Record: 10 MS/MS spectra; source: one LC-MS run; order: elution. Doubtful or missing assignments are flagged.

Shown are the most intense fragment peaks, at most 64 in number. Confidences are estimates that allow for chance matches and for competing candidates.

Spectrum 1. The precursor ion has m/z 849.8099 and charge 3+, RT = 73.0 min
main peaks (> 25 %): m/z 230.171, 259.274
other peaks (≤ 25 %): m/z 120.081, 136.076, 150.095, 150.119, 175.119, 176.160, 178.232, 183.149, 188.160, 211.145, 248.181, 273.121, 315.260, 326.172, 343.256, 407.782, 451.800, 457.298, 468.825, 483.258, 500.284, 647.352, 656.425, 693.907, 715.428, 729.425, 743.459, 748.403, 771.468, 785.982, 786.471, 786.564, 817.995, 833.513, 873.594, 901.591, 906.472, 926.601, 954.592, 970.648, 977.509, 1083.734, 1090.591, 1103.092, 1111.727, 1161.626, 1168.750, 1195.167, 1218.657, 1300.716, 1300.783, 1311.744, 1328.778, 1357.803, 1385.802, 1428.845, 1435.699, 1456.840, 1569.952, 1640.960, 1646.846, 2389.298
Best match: [+229.1629]-INK[+229.1629]SPLGC[+57.0215]GALAGTTFPIDR selected as M+1 99%
Calculated monoisotopic mass: 2545.4092 Da
Annotated peaks: intact tag at 230.171, b10 at 1456.840, b9 at 1385.802, a10 at 1428.845, y1 at 175.119, y9 at 977.509, b4 at 901.591, a4 at 873.594, a6 at 1083.734, a1 at 315.260, a8 at 1300.783, y4-17 at 483.258, b6 at 1111.727, y8 at 906.472, b8 at 1328.778, y4 at 500.284, b12 at 1640.960, y10 at 1090.591, b1 at 343.256, y12 at 1218.657, y5 at 647.352, y14 at 1435.699, a9 at 1357.803, b7 at 1168.750, internal-PID at 326.172, b2 at 457.298, imm(F) at 120.081, b3(2+) at 407.782, y11 at 1161.626, a3 at 786.564, y2-17 at 273.121, b8-17 at 1311.744, y6 at 748.403

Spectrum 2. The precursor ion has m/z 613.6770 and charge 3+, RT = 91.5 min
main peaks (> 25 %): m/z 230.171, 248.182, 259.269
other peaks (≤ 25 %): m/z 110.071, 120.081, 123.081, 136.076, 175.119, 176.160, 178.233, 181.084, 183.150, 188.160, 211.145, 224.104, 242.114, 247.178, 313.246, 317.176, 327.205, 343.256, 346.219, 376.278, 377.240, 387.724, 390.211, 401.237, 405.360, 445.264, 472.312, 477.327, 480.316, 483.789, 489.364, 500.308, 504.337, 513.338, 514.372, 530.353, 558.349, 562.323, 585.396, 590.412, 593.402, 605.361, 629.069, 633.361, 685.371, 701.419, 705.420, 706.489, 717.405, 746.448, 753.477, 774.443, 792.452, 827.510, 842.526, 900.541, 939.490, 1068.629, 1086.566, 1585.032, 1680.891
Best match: [+229.1629]-TNIFSM[+15.9949]FYLTK[+229.1629] 99%
Calculated monoisotopic mass: 1838.0054 Da
Mass error: +2.1 ppm
Annotated peaks: intact tag at 230.171, imm(F) at 120.081, y1 at 376.278, y2 at 477.327, b3 at 558.349, b5 at 792.452, y3 at 590.412, imm(Y) at 136.076, b4 at 705.420, b2 at 445.264, b5-18 at 774.443, y4 at 753.477, b6 at 939.490, y5 at 900.541, y4(2+) at 377.240, a3 at 530.353, b7 at 1086.566

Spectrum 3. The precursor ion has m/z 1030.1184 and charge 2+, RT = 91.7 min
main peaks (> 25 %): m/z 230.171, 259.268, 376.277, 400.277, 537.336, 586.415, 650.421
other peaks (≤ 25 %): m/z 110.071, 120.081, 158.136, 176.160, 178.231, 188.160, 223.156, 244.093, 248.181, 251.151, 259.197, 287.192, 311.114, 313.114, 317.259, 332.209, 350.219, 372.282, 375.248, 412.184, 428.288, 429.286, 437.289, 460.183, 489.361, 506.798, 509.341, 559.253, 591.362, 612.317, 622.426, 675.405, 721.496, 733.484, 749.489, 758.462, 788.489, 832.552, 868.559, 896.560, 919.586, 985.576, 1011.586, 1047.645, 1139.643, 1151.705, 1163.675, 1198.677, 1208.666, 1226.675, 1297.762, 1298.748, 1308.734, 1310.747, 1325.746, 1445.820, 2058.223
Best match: [+229.1629]-GIHLVFDQSVFPLK[+229.1629] selected as M+1 99%
Calculated monoisotopic mass: 2057.2079 Da
Annotated peaks: b3 at 537.336, y3 at 586.415, b4 at 650.421, b2 at 400.277, intact tag at 230.171, y1 at 376.277, a2 at 372.282, b7 at 1011.586, b5 at 749.489, a3 at 509.341, b1 at 287.192, y4 at 733.484, precursor at 2058.223, a4 at 622.426, internal-IH at 251.151, b9-18 at 1208.666, b9 at 1226.675, b8 at 1139.643, b6 at 896.560, y2 at 489.361, a5 at 721.496, imm(H) at 110.071, internal-IH-28 at 223.156, y6 at 919.586, imm(F) at 120.081, y7 at 1047.645, a1 at 259.197, y5 at 832.552, a9 at 1198.677, internal-HLV at 350.219, internal-DQ at 244.093, b10 at 1325.746, a6 at 868.559

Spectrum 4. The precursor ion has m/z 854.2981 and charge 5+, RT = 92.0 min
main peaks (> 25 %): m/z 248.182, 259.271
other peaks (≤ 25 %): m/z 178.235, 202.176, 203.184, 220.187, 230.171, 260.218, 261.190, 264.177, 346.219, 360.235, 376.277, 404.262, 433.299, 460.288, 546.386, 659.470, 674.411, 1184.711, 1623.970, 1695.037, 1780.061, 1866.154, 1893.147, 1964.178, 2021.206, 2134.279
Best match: [+229.1629]-K[+229.1629]SSPRPSIPAGSVGIAGLQTGVYPISTPGGWQLIGK[+229.1629] selected as M+3 90%
Calculated monoisotopic mass: 4263.4352 Da
Annotated peaks: b14 at 1780.061, b17 at 2021.206, intact tag at 230.171, b12 at 1623.970, b15 at 1893.147, y2 at 433.299, b16 at 1964.178, b18 at 2134.279, y9 at 1184.711, y3 at 546.386, y4 at 659.470, y1 at 376.277, b17(3+) at 674.411

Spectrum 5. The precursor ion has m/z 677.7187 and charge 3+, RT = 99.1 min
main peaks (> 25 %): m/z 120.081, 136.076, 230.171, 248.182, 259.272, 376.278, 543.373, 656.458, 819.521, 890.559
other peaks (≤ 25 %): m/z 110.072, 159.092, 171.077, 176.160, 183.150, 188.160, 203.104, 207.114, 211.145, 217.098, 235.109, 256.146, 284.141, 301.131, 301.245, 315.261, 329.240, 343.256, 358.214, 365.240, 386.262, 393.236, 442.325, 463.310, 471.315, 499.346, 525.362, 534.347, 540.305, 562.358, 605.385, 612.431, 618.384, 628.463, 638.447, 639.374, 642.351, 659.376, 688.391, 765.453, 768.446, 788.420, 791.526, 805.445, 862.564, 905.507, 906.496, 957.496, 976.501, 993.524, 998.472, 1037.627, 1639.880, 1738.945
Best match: [+229.1629]-VLTLYAFSTENWK[+229.1629] selected as M+1 99%
Calculated monoisotopic mass: 2029.1290 Da
Annotated peaks: b4 at 656.458, b5 at 819.521, b6 at 890.559, y1 at 376.278, imm(F) at 120.081, intact tag at 230.171, b3 at 543.373, imm(Y) at 136.076, y2 at 562.358, b4-18 at 638.447, b2 at 442.325, b1 at 329.240, b3-18 at 525.362, imm(W) at 159.092, y4 at 805.445, y5 at 906.496, a5 at 791.526, y6 at 993.524, a4 at 628.463, y3-17 at 659.376, a1 at 301.245, y6-17 at 976.501, b7 at 1037.627, y4-17 at 788.420, internal-YA at 235.109, internal-YA-28 at 207.114, internal-NW at 301.131, a6 at 862.564

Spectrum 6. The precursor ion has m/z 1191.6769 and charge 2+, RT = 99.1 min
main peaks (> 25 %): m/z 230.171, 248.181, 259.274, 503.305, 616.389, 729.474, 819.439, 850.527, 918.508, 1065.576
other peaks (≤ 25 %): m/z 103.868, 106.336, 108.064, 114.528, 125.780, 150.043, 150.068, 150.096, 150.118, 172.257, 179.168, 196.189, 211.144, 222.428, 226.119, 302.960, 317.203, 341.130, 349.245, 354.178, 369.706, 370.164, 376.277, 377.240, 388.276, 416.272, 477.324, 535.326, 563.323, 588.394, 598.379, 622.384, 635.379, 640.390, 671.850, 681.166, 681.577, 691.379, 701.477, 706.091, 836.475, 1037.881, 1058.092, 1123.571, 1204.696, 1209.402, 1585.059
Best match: [+229.1629]-FWQQVFLPQQPIYTK[+229.1629] selected as M+1 90%; [+229.1629]-FWQQVFLPQ[+0.9840]QPIYTK[+229.1629] 5%
The 1 Da shift has two readings: isotope or deamidation.
Calculated monoisotopic mass: 2380.3349 Da
Annotated peaks, taking the likeliest candidate: intact tag at 230.171, b4 at 819.439, b5 at 918.508, y5 at 850.527, b6 at 1065.576, b3 at 691.379, y3 at 640.390, b1 at 377.240, y1 at 376.277, b2 at 563.323, y2 at 477.324, internal-PQQ at 354.178, a1 at 349.245, a2 at 535.326, y3-18 at 622.384

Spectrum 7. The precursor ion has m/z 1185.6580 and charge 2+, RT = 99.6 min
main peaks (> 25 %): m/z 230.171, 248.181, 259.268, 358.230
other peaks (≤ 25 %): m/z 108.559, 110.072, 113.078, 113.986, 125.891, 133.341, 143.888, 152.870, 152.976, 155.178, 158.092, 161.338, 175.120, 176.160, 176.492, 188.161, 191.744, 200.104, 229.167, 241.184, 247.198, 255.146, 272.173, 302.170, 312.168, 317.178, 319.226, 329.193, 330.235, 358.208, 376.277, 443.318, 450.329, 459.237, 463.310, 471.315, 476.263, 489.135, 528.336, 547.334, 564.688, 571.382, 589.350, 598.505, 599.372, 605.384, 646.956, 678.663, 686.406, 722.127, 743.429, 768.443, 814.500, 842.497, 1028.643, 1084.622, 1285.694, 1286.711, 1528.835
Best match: [+229.1629]-QLGASGVLEVGNNIQAIFGPR selected as M+1 45%; [+229.1629]-QLGASGVLEVGN[+0.9840]NIQAIFGPR 25%; [+229.1629]-QLGASGVLEVGNN[+0.9840]IQAIFGPR 15%; [+229.1629]-QLGASGVLEVGNNIQ[+0.9840]AIFGPR 10%
The 1 Da shift has two readings: isotope or deamidation.
Annotated peaks, taking the likeliest candidate: intact tag at 230.171, b1 at 358.230, a1 at 330.235, b6 at 743.429, b3 at 528.336, b4 at 599.372, b9 at 1084.622, b2 at 471.315, b7 at 842.497, y3-17 at 312.168, b5 at 686.406, y4 at 476.263, a7 at 814.500, a2 at 443.318, y4-17 at 459.237, y3 at 329.193, y2-17 at 255.146, y2 at 272.173, a4 at 571.382, y5 at 589.350, y1 at 175.120, y1-17 at 158.092

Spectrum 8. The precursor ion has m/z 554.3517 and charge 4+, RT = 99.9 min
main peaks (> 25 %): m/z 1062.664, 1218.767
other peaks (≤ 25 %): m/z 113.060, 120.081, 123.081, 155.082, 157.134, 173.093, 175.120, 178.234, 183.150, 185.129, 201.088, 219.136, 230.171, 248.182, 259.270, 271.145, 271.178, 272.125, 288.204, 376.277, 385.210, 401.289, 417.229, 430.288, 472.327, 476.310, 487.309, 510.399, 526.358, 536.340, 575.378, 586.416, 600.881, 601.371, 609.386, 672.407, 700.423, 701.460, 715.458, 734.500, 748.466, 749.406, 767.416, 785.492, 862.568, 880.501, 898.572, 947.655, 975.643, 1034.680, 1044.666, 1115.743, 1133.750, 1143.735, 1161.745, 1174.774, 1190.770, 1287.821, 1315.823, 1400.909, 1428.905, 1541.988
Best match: [+229.1629]-FK[+229.1629]QLSVGPLLAEAIIR selected as M+1 99%
Calculated monoisotopic mass: 2212.3713 Da
Annotated peaks: b7 at 1218.767, b9 at 1428.905, y6 at 672.407, a9 at 1400.909, y5 at 601.371, y4 at 472.327, b6 at 1161.745, b5-18 at 1044.666, b4 at 975.643, intact tag at 230.171, y7 at 785.492, b8 at 1315.823, a6 at 1133.750, y1 at 175.120, b6-18 at 1143.735, a4 at 947.655, y3 at 401.289, y2-17 at 271.178, imm(F) at 120.081, internal-AE at 201.088, b2 at 734.500, internal-AEA at 272.125, y8 at 898.572, y2 at 288.204, b10 at 1541.988, b7-18(2+) at 600.881, a7 at 1190.770, internal-AE-28 at 173.093, internal-LAEA at 385.210, internal-GP at 155.082, internal-LA-28 at 157.134, a8 at 1287.821, internal-LA at 185.129

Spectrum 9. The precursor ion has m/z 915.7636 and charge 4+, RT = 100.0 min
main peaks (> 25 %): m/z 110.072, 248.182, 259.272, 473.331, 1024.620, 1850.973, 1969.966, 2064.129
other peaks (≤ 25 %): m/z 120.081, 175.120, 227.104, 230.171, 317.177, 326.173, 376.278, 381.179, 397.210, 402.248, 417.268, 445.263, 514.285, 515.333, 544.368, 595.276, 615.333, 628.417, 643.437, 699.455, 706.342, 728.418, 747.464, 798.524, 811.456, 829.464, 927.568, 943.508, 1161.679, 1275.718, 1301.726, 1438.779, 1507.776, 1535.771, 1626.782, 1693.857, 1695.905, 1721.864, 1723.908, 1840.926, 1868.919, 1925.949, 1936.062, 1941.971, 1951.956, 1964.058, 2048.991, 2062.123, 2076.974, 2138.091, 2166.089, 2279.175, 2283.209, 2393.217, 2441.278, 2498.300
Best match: [+229.1629]-SLVFAHGFNVHFHQIVPPADVDVFLVAPK[+229.1629] selected as M+1 90%
Calculated monoisotopic mass: 3658.0230 Da
Annotated peaks: b14 at 1850.973, y2 at 473.331, imm(H) at 110.072, b15 at 1964.058, intact tag at 230.171, y3 at 544.368, y1 at 376.278, b11 at 1438.779, imm(F) at 120.081, y4 at 643.437, b10 at 1301.726, b5 at 747.464, a15 at 1936.062

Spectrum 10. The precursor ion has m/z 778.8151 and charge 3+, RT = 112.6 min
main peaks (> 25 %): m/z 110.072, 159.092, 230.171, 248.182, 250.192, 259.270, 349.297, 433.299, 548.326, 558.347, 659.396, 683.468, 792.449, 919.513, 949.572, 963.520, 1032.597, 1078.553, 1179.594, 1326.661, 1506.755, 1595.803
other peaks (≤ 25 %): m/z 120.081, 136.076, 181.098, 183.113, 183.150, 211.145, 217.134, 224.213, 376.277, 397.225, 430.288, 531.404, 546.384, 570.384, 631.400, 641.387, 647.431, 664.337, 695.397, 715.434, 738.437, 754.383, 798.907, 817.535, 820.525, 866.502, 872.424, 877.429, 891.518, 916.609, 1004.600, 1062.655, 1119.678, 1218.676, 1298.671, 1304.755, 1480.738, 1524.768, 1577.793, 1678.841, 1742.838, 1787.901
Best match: [+229.1629]-GVAILHEIGANIVAVTLGK[+229.1629] selected as M+1 98%
Calculated monoisotopic mass: 2332.4248 Da
Annotated peaks: y2 at 433.299, imm(H) at 110.072, intact tag at 230.171, b7 at 949.572, b5 at 683.468, b6 at 820.525, y1 at 376.277, b4 at 570.384, b11 at 1304.755, b9 at 1119.678, y4 at 647.431, y6 at 817.535, b8 at 1062.655, y3 at 546.384, y7 at 916.609

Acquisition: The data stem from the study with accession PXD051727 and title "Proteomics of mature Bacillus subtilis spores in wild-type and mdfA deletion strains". Taxonomy: Bacillus subtilis PY79. The sample: strain: PY79; material: mature spores; extract: high pH reversed-phase peptide fraction; fraction: 8. Enzymatic digestion was performed using trypsin. The instrument was Orbitrap Fusion.